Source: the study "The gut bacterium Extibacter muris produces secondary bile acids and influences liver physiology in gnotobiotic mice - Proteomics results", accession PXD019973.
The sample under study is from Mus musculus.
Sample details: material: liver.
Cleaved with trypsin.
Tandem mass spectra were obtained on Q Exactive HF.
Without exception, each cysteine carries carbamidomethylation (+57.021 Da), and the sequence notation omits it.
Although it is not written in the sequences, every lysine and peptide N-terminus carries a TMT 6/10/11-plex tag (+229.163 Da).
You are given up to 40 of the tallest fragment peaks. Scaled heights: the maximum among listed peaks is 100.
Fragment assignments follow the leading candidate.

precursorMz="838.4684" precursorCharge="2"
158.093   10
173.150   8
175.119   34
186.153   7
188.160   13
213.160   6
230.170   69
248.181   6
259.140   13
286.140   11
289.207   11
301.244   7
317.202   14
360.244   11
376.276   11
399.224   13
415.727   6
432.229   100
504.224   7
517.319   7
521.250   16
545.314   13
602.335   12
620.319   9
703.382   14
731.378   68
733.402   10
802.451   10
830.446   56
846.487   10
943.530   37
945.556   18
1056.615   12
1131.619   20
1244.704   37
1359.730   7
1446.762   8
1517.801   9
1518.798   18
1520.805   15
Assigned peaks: y1 +R at 175.119 | y5 at 521.250 | y6 +V at 620.319 | y7 +L at 733.402 | y8 +I at 846.487 | y9 +V at 945.556 | y11 +GE at 1131.619 | y12 +I at 1244.704 | y13 +D at 1359.730 | b1 +S at 317.202 | b2 +D at 432.229 | b3 +I at 545.314 | b4 +G at 602.335 | b5 +E at 731.378 | b6 +V at 830.446 | b7 +I at 943.530 | b8 +L at 1056.615 | y1-NH3 at 158.093 | y2-NH3 at 259.140 | y5-NH3 at 504.224 | a1 at 289.207 | a3 at 517.319 | a5 at 703.382 | a6 at 802.451 | internal VI at 213.160 | internal DIG at 286.140 | internal IGEV at 399.224 | whole tag at 230.170
Leading candidate: SDIGEVILVGGMTR
Estimated confidence: 99%
PTMs: only the fixed ones
Elemental formula: C69[13C]4H127N18[15N]O23S
Share of listed intensity explained: 85%
Bond coverage: 10 of 13
Order taken from the database: G10-T13